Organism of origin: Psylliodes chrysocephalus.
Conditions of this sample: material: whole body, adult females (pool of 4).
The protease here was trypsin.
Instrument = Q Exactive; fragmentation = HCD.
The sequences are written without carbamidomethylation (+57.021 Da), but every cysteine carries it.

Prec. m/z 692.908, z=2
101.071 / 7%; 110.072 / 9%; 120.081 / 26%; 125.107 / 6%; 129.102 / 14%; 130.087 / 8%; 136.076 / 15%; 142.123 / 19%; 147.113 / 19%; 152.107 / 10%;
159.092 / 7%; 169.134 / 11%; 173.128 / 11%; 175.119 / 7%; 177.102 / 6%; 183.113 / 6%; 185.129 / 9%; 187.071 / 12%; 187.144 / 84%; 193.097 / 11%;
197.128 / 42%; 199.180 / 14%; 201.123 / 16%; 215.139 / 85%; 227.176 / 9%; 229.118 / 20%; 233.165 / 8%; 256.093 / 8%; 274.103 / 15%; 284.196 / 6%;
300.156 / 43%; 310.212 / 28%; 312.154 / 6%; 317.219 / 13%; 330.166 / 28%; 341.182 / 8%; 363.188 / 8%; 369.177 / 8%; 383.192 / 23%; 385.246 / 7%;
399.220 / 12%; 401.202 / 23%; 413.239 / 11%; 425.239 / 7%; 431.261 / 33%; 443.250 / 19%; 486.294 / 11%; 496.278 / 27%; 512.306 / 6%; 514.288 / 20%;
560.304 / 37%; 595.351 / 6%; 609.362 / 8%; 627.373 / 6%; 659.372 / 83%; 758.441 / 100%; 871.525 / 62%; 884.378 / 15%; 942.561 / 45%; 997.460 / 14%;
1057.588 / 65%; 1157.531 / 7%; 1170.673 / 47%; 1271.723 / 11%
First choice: LTLDALVVENGLK
Estimated probability: 99%
Other possibilities: none in contention
Modifications: none | Monoisotopic mass: 1383.7973 Da | Cleavages seen: 11 of 12 | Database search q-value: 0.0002 | From protein: Apolipophorin (PSYICH_LOCUS3168, A0A9P0CET2) | Protein positions: 863-875 | Species: Psylliodes chrysocephalus | Order taken from the database: G11-L12
Fragment ions: 129.102 -> y1-H2O, 130.087 -> y1-NH3, 147.113 -> y1, 185.129 -> AL internal, 187.071 -> DA internal, 187.144 -> a2, 197.128 -> b2-H2O, 201.123 -> LD-CO internal, 215.139 -> b2, 229.118 -> LD internal, 284.196 -> ALV internal, 300.156 -> LDA internal, 310.212 -> b3-H2O, 312.154 -> TLD-H2O internal, 317.219 -> y3, 330.166 -> TLD internal, 401.202 -> TLDA internal, 413.239 -> LDAL internal, 425.239 -> b4-H2O, 431.261 -> y4, 443.250 -> b4, 486.294 -> a5, 496.278 -> b5-H2O, 514.288 -> b5, 560.304 -> y5, 609.362 -> b6-H2O, 627.373 -> b6, 659.372 -> y6, 758.441 -> y7, 871.525 -> y8, 942.561 -> y9, 1057.588 -> y10, 1170.673 -> y11, 1271.723 -> y12